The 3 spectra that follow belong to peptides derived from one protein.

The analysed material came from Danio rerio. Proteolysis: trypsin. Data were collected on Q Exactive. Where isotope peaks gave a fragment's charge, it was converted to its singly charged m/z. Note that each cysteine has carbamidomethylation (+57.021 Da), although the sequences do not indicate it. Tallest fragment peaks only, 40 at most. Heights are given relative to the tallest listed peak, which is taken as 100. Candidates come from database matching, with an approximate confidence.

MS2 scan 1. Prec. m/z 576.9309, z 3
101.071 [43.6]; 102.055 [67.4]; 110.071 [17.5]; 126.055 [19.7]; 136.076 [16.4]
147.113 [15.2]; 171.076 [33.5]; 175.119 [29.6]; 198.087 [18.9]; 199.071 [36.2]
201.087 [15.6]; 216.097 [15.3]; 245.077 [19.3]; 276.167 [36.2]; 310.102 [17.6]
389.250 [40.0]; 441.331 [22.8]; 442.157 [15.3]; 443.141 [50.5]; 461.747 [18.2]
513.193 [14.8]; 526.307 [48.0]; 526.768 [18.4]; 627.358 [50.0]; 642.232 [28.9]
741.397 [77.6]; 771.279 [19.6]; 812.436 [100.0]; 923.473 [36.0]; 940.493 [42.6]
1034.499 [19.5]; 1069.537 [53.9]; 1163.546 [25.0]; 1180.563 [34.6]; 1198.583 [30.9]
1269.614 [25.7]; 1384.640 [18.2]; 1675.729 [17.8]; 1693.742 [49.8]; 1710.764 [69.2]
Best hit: QSEDAEEQANTHLTR (99%)
Annotated peaks:
ion	m/z
y1 +R	175.119
y2 +T	276.167
y3 +L	389.250
y4 +H	526.307
y5 +T	627.358
y6 +N	741.397
y7 +A	812.436
y8 +Q	940.493
y9 +E	1069.537
y10 +E	1198.583
y11 +A	1269.614
y12 +D	1384.640
b2 +QS	216.097
y8-NH3	923.473
y8-H2O++	461.747
y10-H2O	1180.563
b2-H2O	198.087
b2-NH3	199.071
b4-H2O	442.157
b4-NH3	443.141
b5-H2O	513.193
b6-H2O	642.232
b7-H2O	771.279
a1	101.071
internal AE	201.087
internal ED	245.077
immonium E	102.055
immonium H	110.071

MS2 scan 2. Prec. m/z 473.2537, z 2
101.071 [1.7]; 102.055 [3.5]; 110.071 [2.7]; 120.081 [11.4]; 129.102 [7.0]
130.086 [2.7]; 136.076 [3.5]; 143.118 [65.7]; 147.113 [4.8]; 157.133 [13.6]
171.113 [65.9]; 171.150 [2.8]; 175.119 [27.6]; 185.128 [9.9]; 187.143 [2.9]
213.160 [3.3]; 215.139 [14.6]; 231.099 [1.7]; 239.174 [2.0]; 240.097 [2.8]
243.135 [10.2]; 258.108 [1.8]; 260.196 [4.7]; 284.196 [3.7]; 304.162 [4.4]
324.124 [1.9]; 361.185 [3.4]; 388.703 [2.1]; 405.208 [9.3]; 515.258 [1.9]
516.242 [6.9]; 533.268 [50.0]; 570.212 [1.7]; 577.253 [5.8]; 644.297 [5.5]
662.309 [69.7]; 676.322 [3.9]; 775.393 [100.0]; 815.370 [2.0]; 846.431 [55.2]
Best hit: VALEQTER (95%)
Annotated peaks:
ion	m/z
y1 +R	175.119
y2 +E	304.162
y3 +T	405.208
y4 +Q	533.268
y5 +E	662.309
y6 +L	775.393
y7 +A	846.431
b2 +VA	171.113
b3 +L	284.196
y4-H2O	515.258
y4-NH3	516.242
y5-H2O	644.297
a2	143.118
internal AL-CO	157.133
internal AL	185.128
internal LE-CO	215.139
internal TE	231.099
internal EQ-H2O	240.097
internal LE	243.135
internal EQ	258.108
immonium Q	101.071
immonium E	102.055

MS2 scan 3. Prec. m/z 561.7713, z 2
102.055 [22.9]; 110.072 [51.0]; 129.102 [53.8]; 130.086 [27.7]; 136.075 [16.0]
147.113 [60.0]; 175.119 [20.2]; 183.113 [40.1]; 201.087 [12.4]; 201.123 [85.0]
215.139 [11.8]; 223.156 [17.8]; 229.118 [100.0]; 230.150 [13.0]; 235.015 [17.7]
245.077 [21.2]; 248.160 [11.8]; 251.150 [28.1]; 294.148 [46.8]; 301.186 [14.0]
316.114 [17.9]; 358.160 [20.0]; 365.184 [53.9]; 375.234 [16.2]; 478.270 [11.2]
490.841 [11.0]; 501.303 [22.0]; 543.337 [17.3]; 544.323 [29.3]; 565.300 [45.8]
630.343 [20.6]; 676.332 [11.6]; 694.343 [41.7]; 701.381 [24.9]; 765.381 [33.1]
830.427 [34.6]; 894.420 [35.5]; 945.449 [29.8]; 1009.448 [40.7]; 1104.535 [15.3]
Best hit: LDEAESLAM[Oxidation]K (99%)
Annotated peaks:
ion	m/z
y1 +K	147.113
y2 +M[Oxidation]	294.148
y3 +A	365.184
y4 +L	478.270
y5 +S	565.300
y6 +E	694.343
y7 +A	765.381
y8 +E	894.420
y9 +D	1009.448
b2 +LD	229.118
b3 +E	358.160
y1-H2O	129.102
y1-NH3	130.086
y2-CH4SO	230.150
y3-CH4SO	301.186
y5-CH4SO	501.303
y6-CH4SO	630.343
y6-H2O	676.332
y7-CH4SO	701.381
y8-CH4SO	830.427
y9-CH4SO	945.449
a2	201.123
internal EA	201.087
internal DE	245.077
internal DEA	316.114
immonium E	102.055

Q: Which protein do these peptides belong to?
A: Myosin heavy chain, fast skeletal muscle (myhb, F1QVX3).